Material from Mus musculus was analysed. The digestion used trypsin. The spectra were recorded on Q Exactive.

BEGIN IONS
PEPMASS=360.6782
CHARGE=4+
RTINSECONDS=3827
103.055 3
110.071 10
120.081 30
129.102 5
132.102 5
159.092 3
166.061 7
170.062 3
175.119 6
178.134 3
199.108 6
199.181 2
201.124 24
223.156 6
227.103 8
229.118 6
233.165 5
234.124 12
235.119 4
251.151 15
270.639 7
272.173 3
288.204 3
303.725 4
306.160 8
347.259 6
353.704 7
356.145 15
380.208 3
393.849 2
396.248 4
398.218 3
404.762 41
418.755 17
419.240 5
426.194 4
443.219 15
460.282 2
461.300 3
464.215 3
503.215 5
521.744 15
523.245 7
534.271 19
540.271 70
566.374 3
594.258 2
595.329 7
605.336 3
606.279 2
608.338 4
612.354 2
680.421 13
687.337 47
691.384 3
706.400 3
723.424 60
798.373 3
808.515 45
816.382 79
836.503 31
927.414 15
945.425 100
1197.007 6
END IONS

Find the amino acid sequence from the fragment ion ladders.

With m/z 360.6782 and charge 4+, the precursor has a neutral mass of 1438.684 Da.

Stepping through the y ions from the C-terminus, beginning from water plus a proton (19.018):
y1 175.119: +156.101 = R
y2 306.160: +131.041 = M
y3 443.219: +137.059 = H
y4 540.271: +97.052 = P
y5 687.337: +147.066 = F
y6 816.382: +129.045 = E
y7 945.425: +129.043 = E
The last y ion falls 494.27 short of MH+, which corresponds to unidentified residues

Putting the steps together: (494.27 Da)EEFPHMR. This is not a full sequence.

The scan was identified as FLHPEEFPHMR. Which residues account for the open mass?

FLHP weighs 494.264, for the gap of 494.27.
Peptide mass: 1438.682 Da (calculated).

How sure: 99%
Annotated peaks:
| m/z | ion |
|---|---|
| 110.071 | immonium H |
| 120.081 | immonium F |
| 175.119 | y(1) |
| 199.108 | internal PE-CO |
| 223.156 | internal LH-CO |
| 227.103 | internal PE |
| 233.165 | a(2) |
| 235.119 | internal HP |
| 251.151 | internal LH |
| 270.639 | y(4)²⁺ |
| 306.160 | y(2) |
| 356.145 | internal PEE |
| 380.208 | b(3)-H2O |
| 393.849 | y(9)³⁺ |
| 398.218 | b(3) |
| 426.194 | y(3)-NH3 |
| 443.219 | y(3) |
| 464.215 | y(7)-H2O²⁺ |
| 503.215 | internal PEEF |
| 521.744 | y(8)²⁺ |
| 523.245 | y(4)-NH3 |
| 540.271 | y(4) |
| 687.337 | y(5) |
| 798.373 | y(6)-H2O |
| 816.382 | y(6) |
| 927.414 | y(7)-H2O |
| 945.425 | y(7) |